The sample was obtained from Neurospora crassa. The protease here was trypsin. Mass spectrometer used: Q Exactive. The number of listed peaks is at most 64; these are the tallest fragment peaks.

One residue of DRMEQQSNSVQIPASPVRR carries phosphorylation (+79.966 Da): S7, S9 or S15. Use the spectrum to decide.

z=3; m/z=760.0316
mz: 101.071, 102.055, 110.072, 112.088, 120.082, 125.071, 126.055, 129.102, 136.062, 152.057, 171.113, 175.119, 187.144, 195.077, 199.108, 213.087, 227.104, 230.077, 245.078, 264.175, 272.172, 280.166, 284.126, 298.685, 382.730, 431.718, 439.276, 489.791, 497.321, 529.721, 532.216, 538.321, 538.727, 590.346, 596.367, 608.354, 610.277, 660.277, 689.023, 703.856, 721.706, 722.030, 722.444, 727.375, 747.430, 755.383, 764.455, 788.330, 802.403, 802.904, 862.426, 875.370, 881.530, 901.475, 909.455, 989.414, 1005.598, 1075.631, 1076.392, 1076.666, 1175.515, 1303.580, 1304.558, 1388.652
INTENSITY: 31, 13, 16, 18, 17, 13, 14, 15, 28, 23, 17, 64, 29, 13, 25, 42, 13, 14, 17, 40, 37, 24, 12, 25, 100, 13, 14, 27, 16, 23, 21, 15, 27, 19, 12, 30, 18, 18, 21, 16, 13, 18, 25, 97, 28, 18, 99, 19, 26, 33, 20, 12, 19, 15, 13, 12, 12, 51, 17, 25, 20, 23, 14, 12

b9²⁺ at 538.727, b10 at 1175.515 and b11 at 1303.580 can be matched with the modification on S15, but not with it on S9. The ions b9²⁺ at 538.727, b10 at 1175.515 and b11 at 1303.580 fit S15 and not S7. The modification is assigned to S15: DRMEQQSNSVQIPAS(ph)PVRR.

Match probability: 0.99
Ions assigned: 101.071: imm(Q), 102.055: imm(E), 112.088: imm(R-NH3), 175.119: y1, 264.175: y4²⁺, 298.685: y5-H3PO4²⁺, 382.730: y7-H3PO4²⁺, 431.718: y7²⁺, 439.276: y8-H3PO4²⁺, 529.721: b9-H2O²⁺, 532.216: b4, 538.727: b9²⁺, 596.367: y5-H3PO4, 660.277: b5, 727.375: precursor-H3PO4³⁺, 764.455: y7-H3PO4, 788.330: b6, 862.426: y7, 875.370: b7, 989.414: b8, 1005.598: y9-H3PO4, 1175.515: b10, 1303.580: b11